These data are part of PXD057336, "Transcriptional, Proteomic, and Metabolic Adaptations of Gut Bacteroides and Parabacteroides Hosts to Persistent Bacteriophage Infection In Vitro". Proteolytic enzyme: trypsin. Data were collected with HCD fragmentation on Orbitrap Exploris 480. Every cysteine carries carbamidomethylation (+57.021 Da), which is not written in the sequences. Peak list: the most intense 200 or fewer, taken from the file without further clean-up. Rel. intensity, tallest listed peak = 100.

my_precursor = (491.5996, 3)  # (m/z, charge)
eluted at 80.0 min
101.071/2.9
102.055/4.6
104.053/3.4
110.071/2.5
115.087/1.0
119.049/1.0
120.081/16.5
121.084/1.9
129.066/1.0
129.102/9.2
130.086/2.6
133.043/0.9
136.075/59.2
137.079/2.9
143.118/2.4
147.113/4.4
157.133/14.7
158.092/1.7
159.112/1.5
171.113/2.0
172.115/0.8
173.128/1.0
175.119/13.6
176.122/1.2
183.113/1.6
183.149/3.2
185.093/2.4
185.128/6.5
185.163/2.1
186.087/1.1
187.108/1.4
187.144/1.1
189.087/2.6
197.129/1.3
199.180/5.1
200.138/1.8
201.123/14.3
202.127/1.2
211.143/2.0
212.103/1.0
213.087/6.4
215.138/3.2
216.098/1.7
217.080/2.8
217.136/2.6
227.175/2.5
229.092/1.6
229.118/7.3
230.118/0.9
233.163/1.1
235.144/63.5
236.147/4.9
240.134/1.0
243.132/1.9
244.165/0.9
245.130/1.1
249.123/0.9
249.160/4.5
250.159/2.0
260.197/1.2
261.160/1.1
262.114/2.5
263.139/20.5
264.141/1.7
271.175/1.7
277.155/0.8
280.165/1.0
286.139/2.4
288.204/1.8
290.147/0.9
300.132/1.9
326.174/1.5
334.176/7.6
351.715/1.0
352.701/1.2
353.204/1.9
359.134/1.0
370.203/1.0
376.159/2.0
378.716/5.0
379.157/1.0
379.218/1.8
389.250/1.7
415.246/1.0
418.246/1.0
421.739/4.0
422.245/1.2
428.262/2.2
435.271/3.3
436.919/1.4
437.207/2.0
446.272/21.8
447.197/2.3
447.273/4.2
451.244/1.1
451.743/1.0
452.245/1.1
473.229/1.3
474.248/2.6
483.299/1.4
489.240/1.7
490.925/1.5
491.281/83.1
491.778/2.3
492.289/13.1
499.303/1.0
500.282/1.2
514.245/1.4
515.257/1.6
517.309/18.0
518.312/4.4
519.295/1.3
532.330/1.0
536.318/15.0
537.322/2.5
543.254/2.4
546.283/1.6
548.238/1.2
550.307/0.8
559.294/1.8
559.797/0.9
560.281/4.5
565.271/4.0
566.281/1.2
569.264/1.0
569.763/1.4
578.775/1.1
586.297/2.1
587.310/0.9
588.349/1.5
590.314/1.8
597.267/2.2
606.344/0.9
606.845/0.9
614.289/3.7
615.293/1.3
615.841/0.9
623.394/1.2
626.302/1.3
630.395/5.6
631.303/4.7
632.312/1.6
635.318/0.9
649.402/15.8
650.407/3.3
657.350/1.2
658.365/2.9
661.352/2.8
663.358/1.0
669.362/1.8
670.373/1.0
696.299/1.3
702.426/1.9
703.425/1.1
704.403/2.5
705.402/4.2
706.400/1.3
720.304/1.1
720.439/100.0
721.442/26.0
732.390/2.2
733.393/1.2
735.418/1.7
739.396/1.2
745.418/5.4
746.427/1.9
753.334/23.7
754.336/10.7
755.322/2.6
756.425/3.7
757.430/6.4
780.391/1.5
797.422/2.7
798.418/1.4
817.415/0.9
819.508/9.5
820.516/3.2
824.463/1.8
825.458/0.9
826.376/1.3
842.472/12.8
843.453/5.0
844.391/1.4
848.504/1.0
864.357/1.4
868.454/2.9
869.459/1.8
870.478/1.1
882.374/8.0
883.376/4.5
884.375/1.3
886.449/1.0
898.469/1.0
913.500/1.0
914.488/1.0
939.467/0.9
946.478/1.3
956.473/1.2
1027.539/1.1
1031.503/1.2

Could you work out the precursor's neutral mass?
Neutral mass: 1471.777 Da; formula: (m/z − 1.00728) × 3.

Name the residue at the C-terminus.
That is arginine (R).

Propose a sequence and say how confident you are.
ALFNNAPDLAGTIR [99%]

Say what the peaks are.
175.119 [y1] | 288.204 [y2] | 389.250 [y3] | 446.272 [y4] | 517.309 [y5] | 630.395 [y6] | 745.418 [y7] | 842.472 [y8] | 421.739 [y8++] | 913.500 [y9] | 185.128 [b2] | 560.281 [b5] | 956.473 [b9] | 158.092 [y1-NH3] | 271.175 [y2-NH3] | 428.262 [y4-H2O] | 499.303 [y5-H2O] | 500.282 [y5-NH3] | 824.463 [y8-H2O] | 543.254 [b5-NH3] | 614.289 [b6-NH3] | 826.376 [b8-NH3] | 157.133 [a2] | 300.132 [int(NNA)] | 376.159 [int(FNN)] | 447.197 [int(FNNA)] | 120.081 [F immonium] | 121.084 [F immonium 13C] | 176.122 [y1 13C] | 422.245 [y8++ 13C] | 447.273 [y4 13C] | 518.312 [y5 13C] | 615.293 [b6-NH3 13C] | 746.427 [y7 13C]
Likely co-fragmented peptide: YVALTFLR, charge 2, m/z 491.79; its peaks: 263.139 [b2] | 334.176 [b3] | 435.271 [y3] | 536.318 [y4] | 649.402 [y5] | 720.439 [y6] | 819.508 [y7]